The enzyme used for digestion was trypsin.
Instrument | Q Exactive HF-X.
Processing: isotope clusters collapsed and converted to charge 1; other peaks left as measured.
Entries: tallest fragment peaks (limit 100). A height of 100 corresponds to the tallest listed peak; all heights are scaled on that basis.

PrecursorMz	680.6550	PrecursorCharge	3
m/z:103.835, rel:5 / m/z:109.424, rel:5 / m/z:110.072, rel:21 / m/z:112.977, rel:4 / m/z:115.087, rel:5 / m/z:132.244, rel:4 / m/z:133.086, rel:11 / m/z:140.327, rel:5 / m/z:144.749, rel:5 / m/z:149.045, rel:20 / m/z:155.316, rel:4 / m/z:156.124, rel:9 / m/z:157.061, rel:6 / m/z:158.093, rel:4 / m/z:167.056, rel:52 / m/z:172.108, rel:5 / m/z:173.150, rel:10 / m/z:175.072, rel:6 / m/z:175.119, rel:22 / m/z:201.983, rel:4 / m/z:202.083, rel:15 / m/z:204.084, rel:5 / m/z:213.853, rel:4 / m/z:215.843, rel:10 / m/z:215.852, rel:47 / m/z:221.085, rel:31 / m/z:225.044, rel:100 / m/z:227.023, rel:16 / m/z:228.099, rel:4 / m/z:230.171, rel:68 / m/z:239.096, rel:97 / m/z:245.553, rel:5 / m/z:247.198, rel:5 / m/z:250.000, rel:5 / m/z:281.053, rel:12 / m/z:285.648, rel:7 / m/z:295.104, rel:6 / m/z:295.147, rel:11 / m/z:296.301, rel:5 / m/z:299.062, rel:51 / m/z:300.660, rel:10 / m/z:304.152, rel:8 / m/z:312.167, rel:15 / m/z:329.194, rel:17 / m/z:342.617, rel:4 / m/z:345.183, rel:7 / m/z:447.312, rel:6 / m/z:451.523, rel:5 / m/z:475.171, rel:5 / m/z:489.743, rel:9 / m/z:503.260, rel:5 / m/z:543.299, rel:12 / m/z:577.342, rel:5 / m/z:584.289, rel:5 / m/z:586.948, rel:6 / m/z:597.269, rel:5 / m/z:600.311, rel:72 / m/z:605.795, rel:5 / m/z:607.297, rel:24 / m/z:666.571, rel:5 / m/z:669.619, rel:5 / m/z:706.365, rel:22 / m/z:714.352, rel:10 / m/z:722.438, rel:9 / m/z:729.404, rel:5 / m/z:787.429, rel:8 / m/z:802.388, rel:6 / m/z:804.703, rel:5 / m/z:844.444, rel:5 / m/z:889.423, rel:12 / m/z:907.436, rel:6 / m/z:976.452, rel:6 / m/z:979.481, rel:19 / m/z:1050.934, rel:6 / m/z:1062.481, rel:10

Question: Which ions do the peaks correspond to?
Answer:
* 175.119 = y1 +R
* 329.194 = y3 +PG
* 503.260 = y5 +SS
* 600.311 = y6 +P
* 300.660 = y6++
* 714.352 = y7 +N
* 1062.481 = y11
* 607.297 = b3 +[+229.1629]-M[+15.9949]ET
* 706.365 = b4 +V
* 907.436 = b6 +SN
* 158.093 = y1-NH3
* 312.167 = y3-NH3
* 543.299 = b3-CH4SO
* 729.404 = b5-CH4SO
* 889.423 = b6-H2O
* 230.171 = cleaved tag

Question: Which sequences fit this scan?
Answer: [+229.1629]-M[+15.9949]ETVSNASSSSNPSSPGR
Estimated confidence: 99%
Alternatives: none